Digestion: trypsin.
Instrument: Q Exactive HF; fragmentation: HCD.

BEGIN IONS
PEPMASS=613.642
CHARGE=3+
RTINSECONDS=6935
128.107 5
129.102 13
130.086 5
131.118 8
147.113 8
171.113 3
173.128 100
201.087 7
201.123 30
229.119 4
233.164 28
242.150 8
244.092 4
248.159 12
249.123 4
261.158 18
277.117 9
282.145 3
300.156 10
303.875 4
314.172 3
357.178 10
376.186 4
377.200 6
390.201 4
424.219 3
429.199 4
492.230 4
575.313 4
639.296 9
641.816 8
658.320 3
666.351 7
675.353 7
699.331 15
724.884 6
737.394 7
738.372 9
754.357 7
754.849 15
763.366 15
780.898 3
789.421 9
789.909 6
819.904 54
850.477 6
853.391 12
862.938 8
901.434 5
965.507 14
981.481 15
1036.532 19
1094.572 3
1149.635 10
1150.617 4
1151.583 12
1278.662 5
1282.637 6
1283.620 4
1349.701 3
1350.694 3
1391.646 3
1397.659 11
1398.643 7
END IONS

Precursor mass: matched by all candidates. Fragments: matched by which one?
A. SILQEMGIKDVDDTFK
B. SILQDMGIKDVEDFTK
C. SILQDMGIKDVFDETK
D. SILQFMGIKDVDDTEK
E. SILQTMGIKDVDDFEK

C, SILQDMGIKDVFDETK. b and y ions matched in the spectrum: 6 for A, 15 for B, 17 for C, 8 for D and 6 for E.

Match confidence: good, 90%
Peak annotations:
m/z 147.113: y1+
m/z 248.159: y2+
m/z 377.200: y3+
m/z 492.230: y4+
m/z 639.296: y5+
m/z 738.372: y6+
m/z 853.391: y7+
m/z 981.481: y8+
m/z 1094.572: y9+
m/z 1151.583: y10+
m/z 1282.637: y11+
m/z 641.816: y11++
m/z 1397.659: y12+
m/z 699.331: y12++
m/z 763.366: y13++
m/z 819.904: y14++
m/z 201.123: b2+
m/z 129.102: y1-H2O+
m/z 130.086: y1-NH3+
m/z 754.357: y13-H2O++
m/z 754.849: y13-NH3++
m/z 173.128: a2+
m/z 171.113: int. GI
m/z 242.150: int. LQ
m/z 244.092: int. QD
m/z 357.178: int. LQD